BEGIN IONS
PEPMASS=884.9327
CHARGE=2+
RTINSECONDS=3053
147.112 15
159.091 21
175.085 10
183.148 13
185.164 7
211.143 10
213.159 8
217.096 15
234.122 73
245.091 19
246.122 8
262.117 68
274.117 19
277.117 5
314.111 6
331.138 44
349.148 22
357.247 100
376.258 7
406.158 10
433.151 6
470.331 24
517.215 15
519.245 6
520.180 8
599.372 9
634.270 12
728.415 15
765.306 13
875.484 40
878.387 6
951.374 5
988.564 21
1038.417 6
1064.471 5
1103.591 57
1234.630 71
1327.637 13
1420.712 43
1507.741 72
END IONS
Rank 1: NFSWMDIFEEIPIK, probability 0.99
Calculated mass: 1767.8542 Da
Share of listed intensity explained: 88%
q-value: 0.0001
Precursor neutral mass: 1767.851 Da
Annotation: 147.11 (y1); 159.09 (imm(W)); 183.15 (internal-IP-CO); 211.14 (internal-IP); 234.12 (a2); 245.09 (b2-NH3); 246.12 (internal-SW-CO); 262.12 (b2); 274.12 (internal-SW); 277.12 (internal-FE); 331.14 (b3-H2O); 349.15 (b3); 357.25 (y3); 406.16 (internal-FEE); 433.15 (internal-WMD); 470.33 (y4); 517.22 (b4-H2O); 519.25 (internal-IFEE); 520.18 (internal-SWMD); 599.37 (y5); 728.42 (y6); 875.48 (y7); 988.56 (y8); 1103.59 (y9); 1234.63 (y10); 1420.71 (y11); 1507.74 (y12)

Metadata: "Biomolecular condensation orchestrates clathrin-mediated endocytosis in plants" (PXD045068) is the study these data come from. The sample under study is from Arabidopsis thaliana. The sample: strain: PSB-D; material: cell suspension culture. The protease used was trypsin. Instrument used: Q Exactive.